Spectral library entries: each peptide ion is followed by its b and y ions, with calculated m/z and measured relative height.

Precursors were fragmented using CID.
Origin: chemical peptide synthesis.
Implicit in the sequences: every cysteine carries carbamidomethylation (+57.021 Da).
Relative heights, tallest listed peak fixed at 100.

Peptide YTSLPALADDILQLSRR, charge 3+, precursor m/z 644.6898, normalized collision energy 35
265.118 8 b2
266.172 1 y4++
465.234 3 b4
593.831 2 y10++
633.324 28 b6
685.891 2 y12++
734.418 46 y13++
790.960 4 y14++
834.476 100 y15++
885.563 9 y7

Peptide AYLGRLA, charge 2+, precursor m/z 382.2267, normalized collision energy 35
235.108 51 b2
265.176 4 y5++
337.703 4 b6++
346.708 4 y6++
348.192 22 b3
359.240 2 y3
416.262 39 y4
529.346 100 y5
674.398 2 b6

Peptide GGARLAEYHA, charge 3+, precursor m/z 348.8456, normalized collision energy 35
115.050 5 b2
171.598 2 b4++
186.087 2 b3
227.114 2 y2
228.140 6 b5++
260.114 2 y4++
263.658 42 b6++
295.632 7 y5++
328.180 11 b7++
342.188 8 b4
390.177 15 y3
430.225 14 y7++
455.272 5 b5
465.743 100 y8++
478.241 3 b9++
494.254 7 y9++
519.220 36 y4
526.310 5 b6
590.257 5 y5

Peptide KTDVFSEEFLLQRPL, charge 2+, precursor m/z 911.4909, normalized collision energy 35
345.177 3 b3
385.256 10 y3
444.245 5 b4
513.314 15 y4
572.822 3 y9++
591.314 7 b5
598.795 1 b10++
626.398 34 y5
678.346 3 b6
739.482 19 y6
797.417 100 b13++
807.388 8 b7
845.944 6 b14++
847.443 2 y14++
886.551 23 y7
936.431 8 b8
1015.594 22 y8
1083.499 10 b9
1144.636 15 y9
1196.583 21 b10
1231.668 43 y10
1309.667 18 b11
1378.737 42 y11
1437.726 12 b12
1477.805 13 y12
1592.832 10 y13
1593.827 10 b13
1693.880 10 y14

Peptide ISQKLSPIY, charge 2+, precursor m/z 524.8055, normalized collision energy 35
182.081 27 y1
201.123 8 b2
229.142 2 b4++
295.165 3 y2
329.182 2 b3
360.718 2 y6++
377.727 24 b7++
392.218 52 y3
424.747 8 y7++
434.269 42 b8++
457.277 13 b4
468.263 7 y8++
479.250 23 y4
570.361 16 b5
592.334 5 y5
657.393 69 b6
720.429 11 y6
754.446 6 b7
848.488 27 y7
867.530 100 b8
935.520 12 y8